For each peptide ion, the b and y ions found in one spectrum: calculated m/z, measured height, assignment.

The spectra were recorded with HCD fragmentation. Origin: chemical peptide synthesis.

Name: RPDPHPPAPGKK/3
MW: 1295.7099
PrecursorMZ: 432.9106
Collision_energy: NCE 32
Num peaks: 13
147.113 15 y(1)+
275.208 4 y(2)+
299.190 9 y(6)++
302.154 9 b(5)++
347.716 35 y(7)++
369.188 100 b(3)+
416.245 6 y(8)++
429.282 30 y(4)+
464.772 6 y(9)++
466.241 6 b(4)+
597.372 23 y(6)+
603.300 43 b(5)+
694.425 83 y(7)+

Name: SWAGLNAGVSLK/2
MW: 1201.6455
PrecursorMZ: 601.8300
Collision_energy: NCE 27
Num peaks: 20
147.113 2 y(1)+
260.197 1 y(2)+
274.119 65 b(2)+
345.156 12 b(3)+
347.229 9 y(3)+
401.245 1 y(8)++
402.177 6 b(4)+
446.297 1 y(4)+
465.274 2 y(10)++
503.319 7 y(5)+
515.261 2 b(5)+
558.314 4 y(11)++
574.356 7 y(6)+
629.304 1 b(6)+
688.399 22 y(7)+
700.341 1 b(7)+
801.483 9 y(8)+
856.431 1 b(9)+
858.504 51 y(9)+
929.541 100 y(10)+

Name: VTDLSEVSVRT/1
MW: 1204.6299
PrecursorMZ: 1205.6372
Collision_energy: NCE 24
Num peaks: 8
276.167 5 y(2)+
375.235 5 y(3)+
462.267 5 y(4)+
561.336 23 y(5)+
645.309 5 b(6)+
744.377 7 b(7)+
890.494 100 y(8)+
1086.579 30 b(10)+

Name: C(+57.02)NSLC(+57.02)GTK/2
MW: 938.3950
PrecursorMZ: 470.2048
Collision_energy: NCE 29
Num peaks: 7
147.113 59 y(1)+
275.081 23 b(2)+
305.182 39 y(3)+
465.213 65 y(4)+
578.297 28 y(5)+
665.329 100 y(6)+
779.372 27 y(7)+

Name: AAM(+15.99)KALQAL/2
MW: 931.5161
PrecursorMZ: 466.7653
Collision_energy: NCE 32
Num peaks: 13
132.102 100 y(1)+
143.081 35 b(2)+
203.139 68 y(2)+
290.117 13 b(3)+
301.670 10 b(6)++
365.699 8 b(7)++
418.212 13 b(4)+
489.249 31 b(5)+
602.333 28 b(6)+
643.414 14 y(6)+
730.392 27 b(7)+
790.449 14 y(7)+
801.429 14 b(8)+

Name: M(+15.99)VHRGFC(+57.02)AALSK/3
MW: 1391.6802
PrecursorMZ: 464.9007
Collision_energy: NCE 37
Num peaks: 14
147.113 100 y(1)+
234.145 92 y(2)+
347.229 15 y(3)+
372.684 7 b(6)++
384.170 19 b(3)+
418.266 14 y(4)+
452.699 54 b(7)++
488.218 41 b(8)++
489.303 5 y(5)+
505.266 12 y(9)++
523.737 5 b(9)++
573.795 24 y(10)++
744.361 5 b(6)+
1046.466 5 b(9)+

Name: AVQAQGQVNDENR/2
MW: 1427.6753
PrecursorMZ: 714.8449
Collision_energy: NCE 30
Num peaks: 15
171.113 7 b(2)+
175.119 10 y(1)+
289.162 9 y(2)+
299.171 18 b(3)+
370.208 16 b(4)+
418.204 13 y(3)+
498.267 12 b(5)+
533.231 14 y(4)+
647.274 48 y(5)+
683.347 14 b(7)+
746.343 31 y(6)+
874.401 16 y(7)+
931.423 100 y(8)+
1059.481 53 y(9)+
1130.518 21 y(10)+

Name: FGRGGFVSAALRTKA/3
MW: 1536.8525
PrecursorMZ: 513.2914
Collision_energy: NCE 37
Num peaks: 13
361.193 5 b(7)++
361.198 5 b(3)+
365.732 4 y(7)++
404.709 4 b(8)++
409.248 10 y(8)++
475.241 8 b(5)+
622.310 100 b(6)+
659.420 22 y(6)+
721.378 25 b(7)+
730.457 17 y(7)+
808.410 8 b(8)+
817.489 68 y(8)+
879.447 5 b(9)+

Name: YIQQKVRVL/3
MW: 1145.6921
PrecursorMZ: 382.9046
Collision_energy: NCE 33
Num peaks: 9
132.102 46 y(1)+
307.721 8 y(5)++
387.271 32 y(3)+
435.780 13 y(7)++
486.340 64 y(4)+
492.322 18 y(8)++
614.435 73 y(5)+
742.493 100 y(6)+
870.552 16 y(7)+

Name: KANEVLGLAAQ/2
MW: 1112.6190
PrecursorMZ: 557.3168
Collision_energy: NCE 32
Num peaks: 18
147.076 100 y(1)+
200.139 1 b(2)+
218.114 48 y(2)+
289.151 9 y(3)+
314.182 1 b(3)+
356.703 3 b(7)++
402.235 1 y(4)+
413.245 3 b(8)++
443.225 5 b(4)+
448.764 2 b(9)++
459.256 2 y(5)+
542.293 10 b(5)+
572.340 2 y(6)+
655.377 10 b(6)+
712.399 30 b(7)+
825.483 40 b(8)+
896.520 35 b(9)+
967.557 20 b(10)+